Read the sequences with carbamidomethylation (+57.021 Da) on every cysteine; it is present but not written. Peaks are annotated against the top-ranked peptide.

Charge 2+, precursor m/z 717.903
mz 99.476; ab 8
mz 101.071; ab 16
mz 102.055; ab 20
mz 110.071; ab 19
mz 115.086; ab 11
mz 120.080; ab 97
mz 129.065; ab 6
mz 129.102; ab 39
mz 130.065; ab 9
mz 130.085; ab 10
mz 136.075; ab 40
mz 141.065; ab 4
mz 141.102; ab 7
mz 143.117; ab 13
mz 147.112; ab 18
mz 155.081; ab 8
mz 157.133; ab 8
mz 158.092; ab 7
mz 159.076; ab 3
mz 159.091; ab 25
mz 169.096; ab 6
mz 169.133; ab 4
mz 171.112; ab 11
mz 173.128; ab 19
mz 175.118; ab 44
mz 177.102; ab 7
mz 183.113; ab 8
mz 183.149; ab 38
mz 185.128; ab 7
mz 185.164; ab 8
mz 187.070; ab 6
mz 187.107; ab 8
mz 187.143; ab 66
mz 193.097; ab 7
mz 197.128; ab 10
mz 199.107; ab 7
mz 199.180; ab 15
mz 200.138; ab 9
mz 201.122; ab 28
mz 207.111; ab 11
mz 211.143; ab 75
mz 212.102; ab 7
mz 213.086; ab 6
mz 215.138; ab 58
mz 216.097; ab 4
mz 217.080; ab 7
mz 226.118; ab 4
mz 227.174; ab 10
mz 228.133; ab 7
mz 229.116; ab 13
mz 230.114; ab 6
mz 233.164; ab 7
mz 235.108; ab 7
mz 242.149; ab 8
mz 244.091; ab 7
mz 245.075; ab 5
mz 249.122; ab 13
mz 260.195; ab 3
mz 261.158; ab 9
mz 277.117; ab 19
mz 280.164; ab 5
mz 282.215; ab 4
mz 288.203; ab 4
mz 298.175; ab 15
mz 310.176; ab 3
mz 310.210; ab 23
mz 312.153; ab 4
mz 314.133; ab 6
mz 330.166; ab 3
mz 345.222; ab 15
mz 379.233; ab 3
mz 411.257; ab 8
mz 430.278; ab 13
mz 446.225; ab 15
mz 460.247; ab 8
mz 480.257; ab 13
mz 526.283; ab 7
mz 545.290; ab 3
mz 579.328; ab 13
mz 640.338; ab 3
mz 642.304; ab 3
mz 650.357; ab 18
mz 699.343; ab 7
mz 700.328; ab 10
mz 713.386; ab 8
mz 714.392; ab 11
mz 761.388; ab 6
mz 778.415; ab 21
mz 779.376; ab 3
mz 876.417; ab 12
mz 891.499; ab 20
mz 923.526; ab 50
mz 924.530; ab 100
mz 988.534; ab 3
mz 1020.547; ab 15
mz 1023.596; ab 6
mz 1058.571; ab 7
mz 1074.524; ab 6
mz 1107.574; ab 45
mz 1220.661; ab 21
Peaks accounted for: y1 +R at 175.118, y4 +SFA at 480.257, y5 +V at 579.328, y6 +A at 650.357, y7 +Q at 778.415, y8 +L at 891.499, y9 +E at 1020.547, y10 +S at 1107.574, y11 +I at 1220.661, b2 +TL at 215.138, y1-NH3 at 158.092, y7-NH3 at 761.388, y10-H2O++ at 545.290, b2-H2O at 197.128, b3-H2O at 310.210, b5-H2O at 526.283, a2 at 187.143, internal-ISE-H2O at 312.153, internal-ISE at 330.166, Imm-Q at 101.071, Imm-E at 102.055, Imm-F at 120.080
Candidates:
1. TLISELQAVSFAR - 99%
Modifications: none
Calculated monoisotopic mass: 1433.7878 Da
Intensity explained: 35%
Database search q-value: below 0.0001
Protein match: PH domain-containing protein (PHATRDRAFT_49014, B7G974)
Protein's organism: Phaeodactylum tricornutum
Residues whose order the peaks leave open: T1-L2, S10-A12

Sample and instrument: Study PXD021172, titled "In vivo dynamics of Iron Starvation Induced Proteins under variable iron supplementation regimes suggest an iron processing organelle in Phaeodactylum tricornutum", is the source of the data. Source organism: Phaeodactylum tricornutum. Cells grown in Mf medium, then 3 days iron-deficient ± 1 µM Ga(III)-DFCH; sonication with digitonin, acetone precipitation, trypsin digestion, ZipTip desalting; nanoLC C18 50 cm, 2 h gradient, Q Exactive Plus, HCD Top20 DDA. Experimental condition: material: cells. Enzymatic digestion was performed using trypsin. The measurements were made on Q Exactive Plus.